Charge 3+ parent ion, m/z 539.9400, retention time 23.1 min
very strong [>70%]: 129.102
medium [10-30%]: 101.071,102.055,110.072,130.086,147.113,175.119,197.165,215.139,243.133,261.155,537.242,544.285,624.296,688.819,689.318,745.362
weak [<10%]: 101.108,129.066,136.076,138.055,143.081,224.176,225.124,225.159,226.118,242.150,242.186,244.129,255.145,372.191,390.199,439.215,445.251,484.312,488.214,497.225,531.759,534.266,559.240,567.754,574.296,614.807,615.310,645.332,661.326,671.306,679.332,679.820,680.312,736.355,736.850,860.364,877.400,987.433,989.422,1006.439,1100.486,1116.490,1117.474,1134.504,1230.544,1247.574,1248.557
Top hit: KLELQETDRDENK (high)
PTMs: none | Precursor error: -1.5 ppm | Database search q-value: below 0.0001 | Observed mass: 1616.798 Da
What each peak is: 101.071 [imm Q], 101.108 [a1], 102.055 [imm E], 129.102 [y1-H2O], 130.086 [y1-NH3], 147.113 [y1], 215.139 [int. LE-CO], 224.176 [b2-H2O], 225.124 [int. LE-H2O], 225.159 [b2-NH3], 242.150 [int. LQ], 242.186 [b2], 243.133 [int. LE], 244.129 [y2-NH3], 261.155 [y2], 372.191 [y3-H2O], 390.199 [y3], 484.312 [b4], 534.266 [p-NH3+++], 559.240 [y9-NH3++], 567.754 [y9++], 614.807 [b10++], 615.310 [b10++ 13C], 624.296 [y10++], 661.326 [y5], 679.332 [b11++], 688.819 [y11++], 689.318 [y11++ 13C], 736.355 [b12++], 736.850 [y12-NH3++], 745.362 [y12++], 877.400 [y7], 989.422 [y8-NH3], 1006.439 [y8], 1116.490 [y9-H2O], 1117.474 [y9-NH3], 1134.504 [y9], 1247.574 [y10]

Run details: Sample origin: Drosophila melanogaster. Enzymatic digestion was performed using trypsin. Spectra were acquired by HCD fragmentation; the instrument was Q Exactive.